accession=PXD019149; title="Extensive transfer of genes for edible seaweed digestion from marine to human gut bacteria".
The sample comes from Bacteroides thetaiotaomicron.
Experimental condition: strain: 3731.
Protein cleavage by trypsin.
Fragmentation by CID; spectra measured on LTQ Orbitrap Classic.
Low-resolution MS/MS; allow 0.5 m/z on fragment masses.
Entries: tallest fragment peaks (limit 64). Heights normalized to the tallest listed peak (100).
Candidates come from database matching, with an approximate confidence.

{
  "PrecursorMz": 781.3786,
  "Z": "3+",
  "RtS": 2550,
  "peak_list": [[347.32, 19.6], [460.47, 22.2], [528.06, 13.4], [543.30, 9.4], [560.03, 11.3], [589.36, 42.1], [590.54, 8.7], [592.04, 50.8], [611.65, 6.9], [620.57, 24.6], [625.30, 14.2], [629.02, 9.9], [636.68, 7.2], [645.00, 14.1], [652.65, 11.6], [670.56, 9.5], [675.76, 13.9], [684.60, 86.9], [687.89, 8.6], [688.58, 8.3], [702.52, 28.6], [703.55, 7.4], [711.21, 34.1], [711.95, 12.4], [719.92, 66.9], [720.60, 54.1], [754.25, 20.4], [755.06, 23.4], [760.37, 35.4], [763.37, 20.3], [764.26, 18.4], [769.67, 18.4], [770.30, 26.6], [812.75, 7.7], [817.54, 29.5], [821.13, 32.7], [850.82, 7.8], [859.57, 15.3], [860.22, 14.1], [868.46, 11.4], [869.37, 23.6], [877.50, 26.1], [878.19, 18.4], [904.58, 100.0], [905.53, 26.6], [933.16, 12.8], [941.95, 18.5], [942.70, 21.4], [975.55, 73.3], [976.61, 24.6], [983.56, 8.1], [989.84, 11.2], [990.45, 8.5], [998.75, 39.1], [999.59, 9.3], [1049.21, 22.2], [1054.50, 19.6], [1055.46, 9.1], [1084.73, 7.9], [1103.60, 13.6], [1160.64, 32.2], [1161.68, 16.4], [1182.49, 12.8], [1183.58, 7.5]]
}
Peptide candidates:
  VM(ox)IHQPM(ox)GGAQGQASDIEITAR - near certain, 98%
Modified residues: oxidation on M2 and oxidation on M7
Mass error: -0.6 ppm
Intensity explained: 66%
Protein match: ATP-dependent Clp protease proteolytic subunit (clpP, Q8A129)
Organism: Bacteroides thetaiotaomicron
Peaks accounted for: 347.32 -> y3, 460.47 -> y4, 589.36 -> y5, 702.52 -> y6, 817.54 -> y7, 904.58 -> y8, 975.55 -> y9, 1103.60 -> y10, 1160.64 -> y11, 645.00 -> y12++, 859.57 -> y17++, 625.30 -> b5, 1054.50 -> b10, 528.06 -> b10++, 592.04 -> b11++, 620.57 -> b12++, 684.60 -> b13++, 719.92 -> b14++, 763.37 -> b15++, 821.13 -> b16++, 877.50 -> b17++, 941.95 -> b18++, 998.75 -> b19++, 1049.21 -> b20++, 1084.73 -> b21++, 636.68 -> y12-NH3++, 868.46 -> b17-H2O++, 933.16 -> b18-H2O++, 590.54 -> y5 isotope, 703.55 -> y6 isotope, 905.53 -> y8 isotope, 976.61 -> y9 isotope, 1055.46 -> b10 isotope, 1161.68 -> y11 isotope